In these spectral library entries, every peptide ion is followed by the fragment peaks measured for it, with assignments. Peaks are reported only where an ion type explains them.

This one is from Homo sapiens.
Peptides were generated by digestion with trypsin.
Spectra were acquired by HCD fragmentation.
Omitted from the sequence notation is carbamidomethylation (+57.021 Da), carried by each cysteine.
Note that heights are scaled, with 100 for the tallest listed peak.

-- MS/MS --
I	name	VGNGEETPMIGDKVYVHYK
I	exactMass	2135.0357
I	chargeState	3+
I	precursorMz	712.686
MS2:
mz[129.102]=77 a2, mz[130.086]=14 y1-NH3
mz[136.076]=13 immonium Y, mz[147.113]=30 y1
mz[157.097]=20 b2, mz[310.176]=47 y2
mz[342.184]=12 int. PMI, mz[447.235]=38 y3
mz[514.234]=10 int. PMIGD, mz[546.303]=15 y4
mz[611.335]=17 y10++, mz[676.857]=12 y11++
mz[709.367]=27 y5, mz[725.381]=100 y12++
mz[775.900]=26 y13++, mz[831.429]=11 y14-H2O++
mz[840.428]=11 y14++, mz[936.536]=16 y7
mz[1108.576]=50 y9, mz[1221.663]=22 y10
mz[1352.701]=12 y11, mz[1449.752]=52 y12
mz[1550.809]=11 y13
Chance of being right: 0.99

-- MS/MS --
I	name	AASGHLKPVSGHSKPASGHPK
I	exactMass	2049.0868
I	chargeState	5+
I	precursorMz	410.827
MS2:
mz[110.072]=31 immonium H, mz[115.087]=44 a2
mz[129.103]=47 y1-H2O, mz[143.082]=20 b2
mz[147.114]=10 y1, mz[226.156]=19 y2-H2O
mz[244.166]=58 y2, mz[264.110]=14 int. SGH-H2O
mz[282.121]=43 int. SGH, mz[347.188]=49 y7++
mz[353.160]=11 int. ASGH, mz[395.207]=18 int. SGHL
mz[462.587]=9 y14+++, mz[525.280]=19 y5
mz[586.308]=8 y12-H2O++, mz[595.309]=30 y12++
mz[644.850]=7 y13++, mz[693.370]=100 y7
Chance of being right: 0.99

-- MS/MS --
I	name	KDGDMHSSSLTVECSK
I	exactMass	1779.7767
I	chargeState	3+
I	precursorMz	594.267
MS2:
mz[102.055]=23 immonium E, mz[104.053]=9 immonium M
mz[110.071]=100 immonium H, mz[129.102]=90 y1-H2O
mz[130.086]=16 y1-NH3, mz[133.043]=7 immonium C(cam)
mz[147.113]=23 y1, mz[173.128]=8 int. SL-CO
mz[197.103]=7 int. HS-CO, mz[201.123]=7 int. SL
mz[225.098]=11 int. HS, mz[234.144]=15 y2
mz[269.106]=7 int. MH, mz[334.128]=7 b6-NH3++
mz[342.642]=15 b6++, mz[386.158]=13 b7++
mz[394.175]=24 y3, mz[399.150]=8 b4-NH3
mz[416.177]=10 b4, mz[420.668]=8 b8-H2O++
mz[464.184]=11 b9-H2O++, mz[505.207]=9 y4-H2O
mz[523.217]=20 y4, mz[547.217]=11 b5
mz[571.248]=7 b11-H2O++, mz[588.260]=7 precursor-H2O+++
mz[588.593]=9 precursor-NH3+++, mz[622.286]=19 y5
mz[723.333]=34 y6, mz[826.846]=11 y15++
mz[836.416]=10 y7, mz[923.451]=11 y8
mz[1010.480]=12 y9, mz[1097.512]=14 y10
Chance of being right: 0.99

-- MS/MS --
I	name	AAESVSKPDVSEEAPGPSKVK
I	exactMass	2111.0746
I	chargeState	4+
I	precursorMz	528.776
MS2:
mz[102.055]=63 immonium E, mz[115.087]=92 a2
mz[127.087]=5 int. PG-CO, mz[129.102]=56 y1-H2O
mz[130.086]=7 y1-NH3, mz[143.081]=82 b2
mz[147.113]=13 y1, mz[155.081]=18 int. PG
mz[159.113]=22 int. SV-CO, mz[169.097]=5 int. AP
mz[173.092]=18 int. AE-CO, mz[187.107]=12 int. SV
mz[189.087]=9 int. ES-CO, mz[199.071]=15 int. ES-H2O
mz[201.087]=17 int. AE, mz[213.087]=9 int. PD
mz[216.134]=21 int. SK, mz[217.081]=21 int. ES
mz[241.081]=5 int. EE-H2O, mz[259.092]=8 int. EE
mz[272.123]=11 b3, mz[279.684]=8 y5++
mz[298.139]=6 int. EAP, mz[312.155]=6 int. PDV
mz[313.186]=7 int. SKP, mz[341.145]=6 b4-H2O
mz[346.124]=11 int. SEE, mz[347.715]=10 y7-H2O++
mz[356.721]=100 y7++, mz[392.239]=14 y8++
mz[440.213]=5 b5-H2O, mz[467.261]=13 int. PGPSK
mz[558.360]=19 y5, mz[566.328]=7 int. PGPSKV
mz[615.381]=28 y6, mz[657.271]=6 int. PDVSEE
mz[712.434]=92 y7, mz[720.371]=16 y14++
mz[783.470]=12 y8, mz[827.934]=6 y16++
Chance of being right: 0.99